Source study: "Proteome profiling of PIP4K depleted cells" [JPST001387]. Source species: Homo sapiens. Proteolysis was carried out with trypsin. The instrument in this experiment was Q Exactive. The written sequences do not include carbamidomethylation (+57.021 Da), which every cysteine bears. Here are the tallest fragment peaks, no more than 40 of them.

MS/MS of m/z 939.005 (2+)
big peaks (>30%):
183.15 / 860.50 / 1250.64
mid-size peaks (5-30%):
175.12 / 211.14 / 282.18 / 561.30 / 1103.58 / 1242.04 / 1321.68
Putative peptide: ITMPIAFNEPLSFLQR
Chance of being right: 90%
Alternative assignments: none
Modified residues: none | Calculated monoisotopic mass: 1875.9917 Da | Explained intensity: 86% | From protein: Oxysterol-binding protein-related protein 2 (OSBPL2, Q9H1P3) | Protein positions: 91-106 | Measured neutral mass: 1875.995 Da
Labelled peaks:
860.50  y7
183.15  int. PI-CO
1250.64  y10
1321.68  y11
282.18  int. PIA
1103.58  y9
175.12  y1
211.14  int. PI